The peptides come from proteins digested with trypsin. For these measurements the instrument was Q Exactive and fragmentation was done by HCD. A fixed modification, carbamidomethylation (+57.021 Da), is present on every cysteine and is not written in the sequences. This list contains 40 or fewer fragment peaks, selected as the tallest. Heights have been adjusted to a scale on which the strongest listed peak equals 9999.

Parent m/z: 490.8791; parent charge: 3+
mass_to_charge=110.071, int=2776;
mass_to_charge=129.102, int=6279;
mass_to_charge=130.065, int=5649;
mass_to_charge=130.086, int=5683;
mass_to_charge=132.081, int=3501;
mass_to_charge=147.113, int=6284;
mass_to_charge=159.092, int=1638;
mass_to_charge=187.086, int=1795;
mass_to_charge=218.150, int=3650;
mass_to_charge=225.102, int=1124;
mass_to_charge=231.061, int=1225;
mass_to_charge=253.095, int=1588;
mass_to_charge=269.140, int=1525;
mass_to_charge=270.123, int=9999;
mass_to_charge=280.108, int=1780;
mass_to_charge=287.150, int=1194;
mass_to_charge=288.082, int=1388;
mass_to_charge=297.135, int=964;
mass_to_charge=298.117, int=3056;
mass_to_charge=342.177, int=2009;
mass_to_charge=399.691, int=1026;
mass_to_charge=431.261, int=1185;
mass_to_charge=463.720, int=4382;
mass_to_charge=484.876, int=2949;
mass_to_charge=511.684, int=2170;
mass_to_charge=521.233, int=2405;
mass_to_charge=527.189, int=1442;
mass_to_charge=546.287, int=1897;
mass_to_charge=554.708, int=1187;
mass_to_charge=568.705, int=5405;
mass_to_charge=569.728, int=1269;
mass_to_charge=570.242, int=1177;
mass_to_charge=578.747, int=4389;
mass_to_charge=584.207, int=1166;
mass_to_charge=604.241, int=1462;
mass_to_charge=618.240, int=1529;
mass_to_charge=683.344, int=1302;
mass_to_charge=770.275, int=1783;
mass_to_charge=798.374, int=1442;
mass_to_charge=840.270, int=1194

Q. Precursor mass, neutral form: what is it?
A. Computed: 1469.615 Da. Method: (m/z − 1.00728) × 3.

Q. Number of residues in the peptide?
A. Residue count: 13.

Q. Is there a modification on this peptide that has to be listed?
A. Nope.

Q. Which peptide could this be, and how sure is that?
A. QWDDGADHDNVAK
Match confidence: high, 99%

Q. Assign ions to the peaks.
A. 147.113 = y1, 129.102 = y1-H2O, 130.086 = y1-NH3, 568.705 = b10-H2O^2, 578.747 = y11^2, 463.720 = y9^2, 218.150 = y2, 298.117 = b2-NH3, 484.876 = precursor-H2O^3, 110.071 = immonium H, 521.233 = y10^2, 511.684 = b9-H2O^2, 342.177 = y6^2, 546.287 = y5, 770.275 = b7-H2O, 159.092 = immonium W, 253.095 = DH internal, 618.240 = b11-H2O^2, 527.189 = b4-H2O, 798.374 = y7, 288.082 = DDG internal, 683.344 = y6, 231.061 = DD internal, 287.150 = a2, 431.261 = y4, 584.207 = b5-H2O, 399.691 = y7^2, 297.135 = b2-H2O

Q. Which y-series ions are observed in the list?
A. y1, y2, y4, y5, y6, y7, y9, y10 and y11.

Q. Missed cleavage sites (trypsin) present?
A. No site was missed.

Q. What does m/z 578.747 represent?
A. The ion y11^2 accounts for m/z 578.747: the last 11 residues (DDGADHDNVAK), charge 2+.